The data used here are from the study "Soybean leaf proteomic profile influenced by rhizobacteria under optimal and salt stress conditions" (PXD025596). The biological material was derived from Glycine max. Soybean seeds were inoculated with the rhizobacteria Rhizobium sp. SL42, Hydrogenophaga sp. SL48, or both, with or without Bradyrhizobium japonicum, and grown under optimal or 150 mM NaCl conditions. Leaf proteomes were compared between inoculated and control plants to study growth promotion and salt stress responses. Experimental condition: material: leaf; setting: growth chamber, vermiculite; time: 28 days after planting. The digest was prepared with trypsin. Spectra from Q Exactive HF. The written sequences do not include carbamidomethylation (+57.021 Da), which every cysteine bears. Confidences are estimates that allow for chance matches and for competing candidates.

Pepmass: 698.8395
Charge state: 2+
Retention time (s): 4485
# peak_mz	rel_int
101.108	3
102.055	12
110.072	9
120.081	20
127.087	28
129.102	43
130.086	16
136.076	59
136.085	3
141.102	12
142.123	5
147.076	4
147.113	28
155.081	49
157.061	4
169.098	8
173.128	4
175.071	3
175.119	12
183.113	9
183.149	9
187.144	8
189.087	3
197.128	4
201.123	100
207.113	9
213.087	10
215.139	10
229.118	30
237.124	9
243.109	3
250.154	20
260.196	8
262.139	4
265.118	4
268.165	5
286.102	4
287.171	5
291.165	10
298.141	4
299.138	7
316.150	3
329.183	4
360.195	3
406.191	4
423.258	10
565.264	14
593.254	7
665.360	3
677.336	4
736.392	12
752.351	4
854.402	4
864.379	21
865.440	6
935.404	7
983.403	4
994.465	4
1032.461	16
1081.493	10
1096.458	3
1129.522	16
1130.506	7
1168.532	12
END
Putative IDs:
* GPLPPAPDDQFDK	99%
Elemental formula: C63H93N15O21
Theoretical neutral mass: 1395.6670 Da
Mass error: -1.9 ppm
Bonds covered: 7 of 12
Observed mass: 1395.664 Da
Stretches of unproven order: G1-P2, P7-F11
Peaks accounted for: 101.108 immonium K | 120.081 immonium F | 127.087 a2+ | 129.102 y1-H2O+ | 130.086 y1-NH3+ | 147.113 y1+ | 155.081 b2+ | 250.154 b3-H2O+ | 262.139 y2+ | 268.165 b3+ | 565.264 y10++ | 593.254 int PPAPDD | 864.379 y7+ | 935.404 y8+ | 1032.461 y9+ | 1129.522 y10+
Likely co-fragmented peptide: DLSSEEANQYLK (2+, m/z 698.84): 229.118 b2+ | 260.196 y2+ | 316.150 b3+ | 423.258 y3+ | 665.360 y5+ | 736.392 y6+ | 865.440 y7+